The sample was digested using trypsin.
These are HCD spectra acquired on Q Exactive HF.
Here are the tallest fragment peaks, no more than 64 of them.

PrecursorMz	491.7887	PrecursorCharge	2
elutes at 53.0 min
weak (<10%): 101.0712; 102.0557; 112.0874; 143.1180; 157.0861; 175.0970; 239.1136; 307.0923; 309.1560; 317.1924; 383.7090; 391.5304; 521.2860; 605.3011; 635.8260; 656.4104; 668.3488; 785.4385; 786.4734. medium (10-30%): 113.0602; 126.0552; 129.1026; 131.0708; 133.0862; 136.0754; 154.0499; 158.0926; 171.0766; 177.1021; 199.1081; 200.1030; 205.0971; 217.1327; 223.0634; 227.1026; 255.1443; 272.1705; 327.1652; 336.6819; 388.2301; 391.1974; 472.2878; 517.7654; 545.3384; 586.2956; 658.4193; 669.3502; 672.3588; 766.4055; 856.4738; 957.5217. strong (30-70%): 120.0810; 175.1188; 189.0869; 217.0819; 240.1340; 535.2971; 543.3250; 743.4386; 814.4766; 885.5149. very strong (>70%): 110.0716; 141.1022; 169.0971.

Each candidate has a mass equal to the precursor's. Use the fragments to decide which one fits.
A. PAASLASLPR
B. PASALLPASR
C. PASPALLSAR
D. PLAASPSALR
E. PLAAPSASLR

Which one? A, PAASLASLPR. The matched b and y ions number 11 for A, 8 for B, 4 for C, 4 for D and 2 for E.

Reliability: confident, 99%
Peak assignments: b2 169.0971; a2 141.1022; y8 814.4766; y9 885.5149; y7 743.4386; y1 175.1188; y5 543.3250; b3 240.1340; y2-NH3 255.1443; y4 472.2878; b4 327.1652; y2 272.1705; y1-NH3 158.0926; R-NH3 immonium 112.0874; y6 656.4104; b4-H2O 309.1560